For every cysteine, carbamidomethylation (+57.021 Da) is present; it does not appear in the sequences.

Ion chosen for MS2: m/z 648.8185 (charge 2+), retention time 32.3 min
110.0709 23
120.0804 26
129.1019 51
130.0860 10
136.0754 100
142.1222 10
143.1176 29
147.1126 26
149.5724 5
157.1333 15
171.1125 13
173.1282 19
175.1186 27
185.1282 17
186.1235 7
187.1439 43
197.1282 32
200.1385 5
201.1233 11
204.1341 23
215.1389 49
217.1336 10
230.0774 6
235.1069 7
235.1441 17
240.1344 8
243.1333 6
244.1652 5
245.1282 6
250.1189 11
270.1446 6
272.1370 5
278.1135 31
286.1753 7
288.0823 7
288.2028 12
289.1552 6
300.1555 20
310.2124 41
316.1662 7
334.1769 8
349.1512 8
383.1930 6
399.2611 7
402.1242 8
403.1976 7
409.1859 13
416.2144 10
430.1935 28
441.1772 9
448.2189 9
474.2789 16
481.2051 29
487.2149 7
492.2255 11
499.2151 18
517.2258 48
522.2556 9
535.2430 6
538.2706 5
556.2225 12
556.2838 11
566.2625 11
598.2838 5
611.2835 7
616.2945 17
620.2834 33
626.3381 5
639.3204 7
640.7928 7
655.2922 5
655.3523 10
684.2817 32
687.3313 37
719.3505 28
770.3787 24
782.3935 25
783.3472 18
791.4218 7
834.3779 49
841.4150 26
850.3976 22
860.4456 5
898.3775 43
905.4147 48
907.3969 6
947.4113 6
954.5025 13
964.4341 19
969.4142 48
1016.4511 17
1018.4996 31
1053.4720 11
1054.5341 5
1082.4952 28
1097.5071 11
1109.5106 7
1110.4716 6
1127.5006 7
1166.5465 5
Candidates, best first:
  LTLADVQM[Oxidation]SM[Oxidation]R | 99%
Mass error: +0.8 ppm | Intensity explained: 36% | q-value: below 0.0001 | Order not fixed by the main ion series: L1-T2, S9-M10
Peak labels: [(175.1186, "y1"), (187.1439, "a2"), (197.1282, "b2-H2O"), (215.1389, "b2"), (286.1753, "internal-TLA"), (300.1555, "internal-LAD"), (310.2124, "b3-H2O"), (399.2611, "b4"), (409.1859, "y3"), (441.1772, "y7-NH3++"), (492.2255, "y4-CH4SO"), (556.2225, "y4"), (620.2834, "y5-CH4SO"), (684.2817, "y5"), (719.3505, "y6-CH4SO"), (783.3472, "y6"), (834.3779, "y7-CH4SO"), (898.3775, "y7"), (905.4147, "y8-CH4SO"), (969.4142, "y8"), (1018.4996, "y9-CH4SO"), (1082.4952, "y9")]

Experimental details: The sample originates from Prevotella intermedia ATCC 25611 = DSM 20706. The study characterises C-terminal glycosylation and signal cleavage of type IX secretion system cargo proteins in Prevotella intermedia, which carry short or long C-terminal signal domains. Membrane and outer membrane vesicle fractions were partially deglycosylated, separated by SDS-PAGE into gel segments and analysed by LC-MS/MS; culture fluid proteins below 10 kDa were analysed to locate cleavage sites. Sample details: strain: ATCC 25611; medium: brain-heart infusion and tryptic soy broth with hemin, vitamin K and cysteine; time: 24 h growth. The digest was prepared with trypsin. Acquisition was done on Orbitrap Fusion Lumos.